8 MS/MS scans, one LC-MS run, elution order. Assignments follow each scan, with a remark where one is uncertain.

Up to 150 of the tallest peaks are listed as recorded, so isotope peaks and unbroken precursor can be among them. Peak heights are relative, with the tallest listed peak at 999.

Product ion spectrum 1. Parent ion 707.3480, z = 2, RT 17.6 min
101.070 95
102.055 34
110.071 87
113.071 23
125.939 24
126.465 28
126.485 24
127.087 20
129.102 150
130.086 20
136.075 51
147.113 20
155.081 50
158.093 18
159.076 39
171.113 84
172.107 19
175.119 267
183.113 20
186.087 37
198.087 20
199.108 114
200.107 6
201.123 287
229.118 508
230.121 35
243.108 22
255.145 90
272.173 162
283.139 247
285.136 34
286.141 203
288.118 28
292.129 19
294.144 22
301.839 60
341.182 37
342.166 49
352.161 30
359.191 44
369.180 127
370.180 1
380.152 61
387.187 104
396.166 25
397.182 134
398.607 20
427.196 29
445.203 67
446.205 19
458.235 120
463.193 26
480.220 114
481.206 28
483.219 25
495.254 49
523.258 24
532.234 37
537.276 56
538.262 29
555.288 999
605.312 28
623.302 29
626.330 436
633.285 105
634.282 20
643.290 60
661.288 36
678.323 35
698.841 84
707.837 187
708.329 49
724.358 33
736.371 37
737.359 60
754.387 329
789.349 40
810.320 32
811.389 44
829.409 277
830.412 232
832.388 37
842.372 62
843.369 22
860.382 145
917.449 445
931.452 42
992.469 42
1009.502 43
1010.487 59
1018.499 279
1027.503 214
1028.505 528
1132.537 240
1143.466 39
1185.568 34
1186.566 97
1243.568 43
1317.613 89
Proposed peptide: VEGTPTPVTSHTTS
P(correct): 0.99
Annotation: 229.118 -> b2, 201.123 -> a2, 829.409 -> y8, 830.412 -> y8+i, 1027.503 -> y10, 286.141 -> b3, 369.180 -> b4-H2O, 633.285 -> y6, 387.187 -> b4, 110.071 -> immonium H, 698.841 -> precursor-NH3^2, 445.203 -> y4, 811.389 -> y8-H2O, 359.191 -> a4, 1009.502 -> y10-H2O, 532.234 -> y5, 230.121 -> b2+i, 1185.568 -> y12, 102.055 -> immonium E, 427.196 -> y4-H2O, 288.118 -> internal-EGT, 446.205 -> y4+i, 370.180 -> b4-H2O+i

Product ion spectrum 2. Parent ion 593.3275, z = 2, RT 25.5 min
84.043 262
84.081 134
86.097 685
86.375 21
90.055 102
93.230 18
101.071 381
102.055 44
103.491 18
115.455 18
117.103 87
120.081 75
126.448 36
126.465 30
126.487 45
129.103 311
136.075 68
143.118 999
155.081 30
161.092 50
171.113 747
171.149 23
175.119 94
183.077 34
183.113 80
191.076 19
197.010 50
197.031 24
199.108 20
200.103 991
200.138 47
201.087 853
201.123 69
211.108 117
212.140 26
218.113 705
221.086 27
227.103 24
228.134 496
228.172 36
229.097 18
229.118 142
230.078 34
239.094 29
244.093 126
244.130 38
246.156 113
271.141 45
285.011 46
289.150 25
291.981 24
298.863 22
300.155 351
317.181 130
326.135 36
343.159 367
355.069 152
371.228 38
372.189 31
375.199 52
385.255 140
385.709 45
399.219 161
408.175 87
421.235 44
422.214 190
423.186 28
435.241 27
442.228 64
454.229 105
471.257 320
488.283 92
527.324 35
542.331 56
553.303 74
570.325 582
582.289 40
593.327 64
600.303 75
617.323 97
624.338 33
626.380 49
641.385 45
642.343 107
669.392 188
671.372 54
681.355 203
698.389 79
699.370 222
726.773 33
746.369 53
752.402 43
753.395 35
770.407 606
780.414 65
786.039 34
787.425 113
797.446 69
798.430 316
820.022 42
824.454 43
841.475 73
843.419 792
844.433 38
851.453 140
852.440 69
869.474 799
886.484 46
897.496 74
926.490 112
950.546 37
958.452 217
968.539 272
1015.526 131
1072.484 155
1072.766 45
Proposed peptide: AVEVKDQVVQA
P(correct): 0.99
Annotation: 143.118 -> a2, 200.103 -> y2-H2O, 201.087 -> y2-NH3, 869.474 -> b8, 171.113 -> b2, 218.113 -> y2, 770.407 -> b7, 101.071 -> immonium Q, 343.159 -> internal-DQV, 300.155 -> b3, 471.257 -> internal-VKDQ, 968.539 -> b9, 84.043 -> immonium E-H2O, 399.219 -> b4, 851.453 -> b8-H2O, 84.081 -> immonium K-NH3, 1015.526 -> y9, 317.181 -> y3, 787.425 -> y7, 642.343 -> b6, 90.055 -> y1, 841.475 -> a8, 852.440 -> b8-NH3, 442.228 -> internal-DQVV, 593.327 -> precursor^2, 886.484 -> y8, 385.709 -> b7^2, 102.055 -> immonium E, 752.402 -> b7-H2O, 371.228 -> a4, 950.546 -> b9-H2O, 527.324 -> b5, 624.338 -> b6-H2O, 372.189 -> internal-KDQ, 435.241 -> b8^2

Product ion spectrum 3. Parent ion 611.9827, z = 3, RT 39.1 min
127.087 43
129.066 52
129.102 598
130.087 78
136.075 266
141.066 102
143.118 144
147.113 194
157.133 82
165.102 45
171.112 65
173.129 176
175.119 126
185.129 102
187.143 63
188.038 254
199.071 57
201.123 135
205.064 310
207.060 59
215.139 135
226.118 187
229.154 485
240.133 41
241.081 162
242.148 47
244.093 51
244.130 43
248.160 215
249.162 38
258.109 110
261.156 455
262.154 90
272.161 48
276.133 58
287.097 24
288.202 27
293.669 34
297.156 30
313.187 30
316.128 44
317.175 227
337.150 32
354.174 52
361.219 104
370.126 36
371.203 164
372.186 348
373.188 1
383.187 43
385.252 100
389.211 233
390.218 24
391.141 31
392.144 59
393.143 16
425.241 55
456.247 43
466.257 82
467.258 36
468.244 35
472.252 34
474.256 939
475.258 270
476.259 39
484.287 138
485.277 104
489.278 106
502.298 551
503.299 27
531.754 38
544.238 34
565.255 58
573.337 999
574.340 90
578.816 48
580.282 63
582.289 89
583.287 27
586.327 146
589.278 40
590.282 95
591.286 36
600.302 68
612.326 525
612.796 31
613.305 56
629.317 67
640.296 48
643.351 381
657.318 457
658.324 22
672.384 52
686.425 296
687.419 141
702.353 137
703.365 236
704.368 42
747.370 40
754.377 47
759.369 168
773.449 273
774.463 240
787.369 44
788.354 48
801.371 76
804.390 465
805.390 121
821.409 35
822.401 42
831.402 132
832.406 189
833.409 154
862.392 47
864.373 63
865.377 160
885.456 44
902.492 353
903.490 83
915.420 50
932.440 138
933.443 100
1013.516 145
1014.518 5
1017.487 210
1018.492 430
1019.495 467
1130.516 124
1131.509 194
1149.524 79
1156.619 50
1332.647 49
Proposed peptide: KIENN[Deamidated]GFQESLALQNK
P(correct): 0.80
Competing matches: KIEN[Deamidated]NGFQESLALQNK (0.15)
Annotation (first sequence): 573.337 -> y5, 129.102 -> y1-H2O, 502.298 -> y4, 804.390 -> b7, 657.318 -> b6, 261.156 -> y2, 902.492 -> y8, 372.186 -> y3-NH3, 686.425 -> y6, 773.449 -> y7, 389.211 -> y3, 147.113 -> y1, 1131.509 -> b10-NH3, 371.203 -> y3-H2O, 1013.516 -> y9-NH3, 932.440 -> b8, 484.287 -> y4-H2O, 1130.516 -> b10-H2O, 805.390 -> b7+i, 485.277 -> b4, 933.443 -> b8+i, 574.340 -> y5+i, 582.289 -> b5-H2O, 903.490 -> y8+i, 130.087 -> y1-NH3, 600.302 -> b5, 915.420 -> b8-NH3, 1332.647 -> b12, 640.296 -> b6-NH3, 272.161 -> internal-SLA, 788.354 -> y14-NH3^2, 787.369 -> b7-NH3, 885.456 -> y8-NH3, 244.130 -> y2-NH3, 468.244 -> b4-NH3, 313.187 -> internal-ALQ, 583.287 -> b5-H2O+i, 503.299 -> y4+i, 390.218 -> y3+i, 287.097 -> internal-NN[Deamidated]G, 658.324 -> b6+i, 1014.518 -> y9-NH3+i, 373.188 -> y3-NH3+i

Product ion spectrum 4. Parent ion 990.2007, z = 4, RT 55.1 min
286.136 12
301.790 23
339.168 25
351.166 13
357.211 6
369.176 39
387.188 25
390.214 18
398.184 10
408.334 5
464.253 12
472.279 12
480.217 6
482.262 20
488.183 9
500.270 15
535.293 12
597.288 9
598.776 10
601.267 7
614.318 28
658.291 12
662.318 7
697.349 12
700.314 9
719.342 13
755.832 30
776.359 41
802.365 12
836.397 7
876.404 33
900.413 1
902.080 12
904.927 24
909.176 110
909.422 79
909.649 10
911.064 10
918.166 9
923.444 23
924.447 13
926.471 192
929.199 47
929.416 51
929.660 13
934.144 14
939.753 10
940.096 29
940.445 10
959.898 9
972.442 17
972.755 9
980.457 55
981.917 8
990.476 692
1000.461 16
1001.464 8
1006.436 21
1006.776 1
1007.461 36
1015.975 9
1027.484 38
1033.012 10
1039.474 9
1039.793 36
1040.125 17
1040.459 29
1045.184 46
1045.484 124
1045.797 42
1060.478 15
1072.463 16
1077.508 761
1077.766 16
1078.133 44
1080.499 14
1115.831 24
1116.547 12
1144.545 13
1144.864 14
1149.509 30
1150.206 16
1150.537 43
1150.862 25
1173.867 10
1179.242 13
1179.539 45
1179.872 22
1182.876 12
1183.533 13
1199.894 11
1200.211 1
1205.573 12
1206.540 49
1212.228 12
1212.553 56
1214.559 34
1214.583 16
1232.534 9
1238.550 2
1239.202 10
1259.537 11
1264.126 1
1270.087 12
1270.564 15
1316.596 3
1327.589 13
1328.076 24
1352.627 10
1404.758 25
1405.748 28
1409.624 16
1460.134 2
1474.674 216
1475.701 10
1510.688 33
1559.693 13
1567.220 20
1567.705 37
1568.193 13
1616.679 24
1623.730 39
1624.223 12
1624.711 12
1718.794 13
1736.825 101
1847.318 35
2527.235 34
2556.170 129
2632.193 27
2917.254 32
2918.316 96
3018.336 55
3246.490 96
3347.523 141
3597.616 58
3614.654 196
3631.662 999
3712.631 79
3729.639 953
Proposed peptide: VQPSTTLNTTNAGNNEERLS[Phospho]FEPYHPGFGGNSASAGR
P(correct): 0.50
Competing matches: VQPSTTLNTT[Phospho]NAGNNEERLSFEPYHPGFGGNSASAGR (0.20); VQPSTTLNT[Phospho]TNAGNNEERLSFEPYHPGFGGNSASAGR (0.15)
Annotation (first sequence): 1077.508 -> y12, 1474.674 -> y15, 3347.523 -> y32-H3PO4, 3246.490 -> y31-H3PO4, 2918.316 -> y28-H3PO4, 3712.631 -> y35-H2O, 3018.336 -> b27-NH3, 980.457 -> y11, 776.359 -> y9, 1623.730 -> y31-H3PO4^2, 1039.793 -> y29^3, 1214.559 -> y13, 1149.509 -> y21-H2O^2, 1040.459 -> y29^3+2i, 614.318 -> b6, 2632.193 -> y25-H3PO4, 387.188 -> internal-PSTT, 1328.076 -> y24-H2O^2, 923.444 -> y10, 1567.220 -> y30-H3PO4^2, 390.214 -> y4, 1040.125 -> y29^3+i, 972.442 -> y27^3, 1060.478 -> y12-NH3, 500.270 -> internal-PSTTL, 1080.499 -> b29^3, 351.166 -> y8-H2O^2, 719.342 -> y8, 924.447 -> y10+i, 1182.876 -> y33^3, 1624.711 -> y31-H3PO4^2+2i, 1624.223 -> y31-H3PO4^2+i, 802.365 -> y16^2, 598.776 -> y13-H2O^2, 398.184 -> internal-PYH, 597.288 -> b6-NH3, 662.318 -> y7, 1316.596 -> y25-H3PO4^2

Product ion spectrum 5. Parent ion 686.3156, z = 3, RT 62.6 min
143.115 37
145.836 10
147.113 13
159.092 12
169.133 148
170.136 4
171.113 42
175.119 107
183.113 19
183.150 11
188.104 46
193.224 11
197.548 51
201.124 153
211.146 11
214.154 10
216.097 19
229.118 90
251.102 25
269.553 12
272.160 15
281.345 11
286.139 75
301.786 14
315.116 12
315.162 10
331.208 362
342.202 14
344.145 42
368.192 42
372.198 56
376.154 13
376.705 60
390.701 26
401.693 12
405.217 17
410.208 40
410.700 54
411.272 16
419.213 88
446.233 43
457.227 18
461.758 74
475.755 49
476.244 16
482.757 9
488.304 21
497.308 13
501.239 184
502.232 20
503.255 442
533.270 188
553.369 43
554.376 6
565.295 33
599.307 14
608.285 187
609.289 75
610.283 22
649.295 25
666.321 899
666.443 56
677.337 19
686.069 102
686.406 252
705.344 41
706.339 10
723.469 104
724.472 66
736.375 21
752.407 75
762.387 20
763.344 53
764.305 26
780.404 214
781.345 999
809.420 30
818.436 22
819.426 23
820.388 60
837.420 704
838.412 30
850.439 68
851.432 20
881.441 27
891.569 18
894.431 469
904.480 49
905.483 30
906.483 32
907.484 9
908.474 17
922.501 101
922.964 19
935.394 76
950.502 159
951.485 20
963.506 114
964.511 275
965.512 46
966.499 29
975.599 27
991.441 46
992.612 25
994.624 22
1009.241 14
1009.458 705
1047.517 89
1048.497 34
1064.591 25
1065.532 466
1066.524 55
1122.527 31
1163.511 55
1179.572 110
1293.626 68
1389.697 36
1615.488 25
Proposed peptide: NTREPS[Phospho]LGLDLDYGDGVR
P(correct): 0.98
Annotation: 781.345 -> y7, 666.321 -> y6, 1009.458 -> y9, 837.420 -> b8-H3PO4, 894.431 -> y8, 1065.532 -> b10-H3PO4, 503.255 -> y5, 331.208 -> y3, 780.404 -> b7-H3PO4, 533.270 -> b10-H3PO4^2, 501.239 -> b4, 950.502 -> b9-H3PO4, 201.124 -> internal-LD-CO, 1179.572 -> y11, 175.119 -> y1, 229.118 -> internal-LD, 419.213 -> b8-H3PO4^2, 935.394 -> b8, 286.139 -> internal-GLD, 1293.626 -> b12-H3PO4, 372.198 -> b3, 1163.511 -> b10, 763.344 -> y7-H2O, 475.755 -> b9-H3PO4^2, 991.441 -> y9-H2O, 188.104 -> a2, 446.233 -> y4, 344.145 -> internal-DLD, 171.113 -> internal-LG, 1048.497 -> b9, 1122.527 -> y10, 390.701 -> b7-H3PO4^2, 649.295 -> y6-NH3, 216.097 -> b2, 922.964 -> y17-H3PO4^2, 457.227 -> internal-LDLD, 342.202 -> internal-LDL

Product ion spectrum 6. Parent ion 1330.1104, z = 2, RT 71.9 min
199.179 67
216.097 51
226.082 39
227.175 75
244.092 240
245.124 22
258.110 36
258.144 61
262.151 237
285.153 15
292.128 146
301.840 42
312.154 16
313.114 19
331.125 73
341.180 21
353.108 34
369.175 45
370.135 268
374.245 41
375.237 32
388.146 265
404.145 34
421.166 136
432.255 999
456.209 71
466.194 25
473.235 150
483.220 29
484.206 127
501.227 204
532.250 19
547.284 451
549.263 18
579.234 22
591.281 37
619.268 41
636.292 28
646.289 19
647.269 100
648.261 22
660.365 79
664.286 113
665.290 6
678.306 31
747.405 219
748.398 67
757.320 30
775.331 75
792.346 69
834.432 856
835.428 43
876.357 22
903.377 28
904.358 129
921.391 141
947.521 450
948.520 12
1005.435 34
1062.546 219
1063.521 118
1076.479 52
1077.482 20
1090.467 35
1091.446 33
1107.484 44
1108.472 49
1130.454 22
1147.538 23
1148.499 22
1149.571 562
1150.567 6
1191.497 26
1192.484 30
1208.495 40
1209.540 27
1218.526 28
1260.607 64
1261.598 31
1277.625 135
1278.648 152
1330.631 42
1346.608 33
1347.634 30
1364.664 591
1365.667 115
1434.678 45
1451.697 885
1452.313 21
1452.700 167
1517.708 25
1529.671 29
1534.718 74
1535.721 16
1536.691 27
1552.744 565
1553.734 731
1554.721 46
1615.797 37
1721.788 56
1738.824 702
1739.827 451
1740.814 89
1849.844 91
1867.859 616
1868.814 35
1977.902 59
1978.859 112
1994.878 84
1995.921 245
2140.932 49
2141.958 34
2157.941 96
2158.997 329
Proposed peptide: NESGIYQEWTSSQSDISSIDGLSR
P(correct): 0.99
Annotation: 432.255 -> y4, 1451.697 -> y14, 834.432 -> y8, 1553.734 -> y15+i, 1738.824 -> y16, 1867.859 -> y17, 1364.664 -> y13, 1552.744 -> y15, 1149.571 -> y11, 547.284 -> y5, 1739.827 -> y16+i, 947.521 -> y9, 2158.997 -> y19, 370.135 -> b4-H2O, 388.146 -> b4, 1995.921 -> y18, 244.092 -> b2, 262.151 -> y2, 747.405 -> y7, 1062.546 -> y10, 501.227 -> b5, 1452.700 -> y14+i, 473.235 -> a5, 292.128 -> internal-YQ, 921.391 -> b8, 1277.625 -> y12, 904.358 -> b8-NH3, 484.206 -> b5-NH3, 1365.667 -> y13+i, 664.286 -> b6, 647.269 -> b6-NH3, 1849.844 -> y17-H2O, 660.365 -> y6, 775.331 -> b7-NH3, 1534.718 -> y15-H2O, 331.125 -> b3, 792.346 -> b7, 1260.607 -> y12-NH3, 258.144 -> internal-SGI, 1977.902 -> y18-H2O, 1721.788 -> y16-NH3, 216.097 -> a2, 1434.678 -> y14-NH3, 1107.484 -> b9, 835.428 -> y8+i, 226.082 -> b2-H2O, 258.110 -> internal-QE, 1090.467 -> b9-NH3, 375.237 -> y3, 1347.634 -> y13-NH3, 483.220 -> b5-H2O, 903.377 -> b8-H2O, 1191.497 -> b10-NH3, 245.124 -> y2-NH3, 313.114 -> b3-H2O, 646.289 -> b6-H2O, 1535.721 -> y15-H2O+i, 948.520 -> y9+i, 1150.567 -> y11+i, 665.290 -> b6+i

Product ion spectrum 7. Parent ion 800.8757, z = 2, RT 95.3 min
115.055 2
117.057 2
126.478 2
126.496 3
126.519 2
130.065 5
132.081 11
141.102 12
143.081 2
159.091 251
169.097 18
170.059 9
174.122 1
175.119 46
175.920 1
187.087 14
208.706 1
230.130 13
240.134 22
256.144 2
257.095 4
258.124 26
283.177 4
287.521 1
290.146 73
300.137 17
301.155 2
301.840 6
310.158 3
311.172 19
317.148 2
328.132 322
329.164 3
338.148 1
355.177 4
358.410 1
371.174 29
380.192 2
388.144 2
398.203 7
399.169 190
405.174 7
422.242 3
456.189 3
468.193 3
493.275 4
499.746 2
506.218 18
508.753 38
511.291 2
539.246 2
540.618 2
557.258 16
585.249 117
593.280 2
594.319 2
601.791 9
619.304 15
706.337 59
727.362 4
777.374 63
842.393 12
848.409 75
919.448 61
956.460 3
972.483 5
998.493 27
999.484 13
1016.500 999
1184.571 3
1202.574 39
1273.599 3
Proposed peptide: C[Pyro-carbamidomethyl]LAAWPAAASITDDR
P(correct): 0.70
Annotation: 1016.500 -> y10, 328.132 -> b3, 159.091 -> immonium W, 399.169 -> b4, 585.249 -> b5, 848.409 -> y8, 290.146 -> y2, 777.374 -> y7, 919.448 -> y9, 706.337 -> y6, 175.119 -> y1, 1202.574 -> y11, 508.753 -> y10^2, 371.174 -> a4, 998.493 -> y10-H2O, 258.124 -> internal-AW, 240.134 -> internal-PAA, 311.172 -> internal-PAAA, 169.097 -> internal-PA, 506.218 -> y4, 300.137 -> a3, 557.258 -> a5, 619.304 -> y5, 230.130 -> internal-AW-CO, 141.102 -> internal-PA-CO, 601.791 -> y11^2, 405.174 -> y3, 398.203 -> internal-PAAAS, 355.177 -> internal-AWP, 257.095 -> b2, 1184.571 -> y11-H2O, 143.081 -> internal-AA, 511.291 -> internal-PAAASI, 593.280 -> y11-NH3^2, 499.746 -> y10-H2O^2, 388.144 -> y3-NH3

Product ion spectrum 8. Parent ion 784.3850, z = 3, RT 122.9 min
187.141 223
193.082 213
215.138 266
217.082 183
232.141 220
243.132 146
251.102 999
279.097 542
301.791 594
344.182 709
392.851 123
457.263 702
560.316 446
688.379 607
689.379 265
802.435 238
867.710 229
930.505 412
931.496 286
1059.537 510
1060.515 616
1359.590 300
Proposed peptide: DYLDEIAEQTLEEIQTQVGR isolated at M+1
P(correct): 0.90
Annotation: 251.102 -> a2, 344.182 -> internal-TLE, 688.379 -> y6, 279.097 -> b2, 1059.537 -> y9, 560.316 -> y5, 930.505 -> y8, 215.138 -> internal-TL, 689.379 -> y6+i, 232.141 -> y2

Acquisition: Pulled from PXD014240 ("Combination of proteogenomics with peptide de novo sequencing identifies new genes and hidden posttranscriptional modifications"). The sample analysed here came from Sordaria macrospora. For digestion, trypsin was used.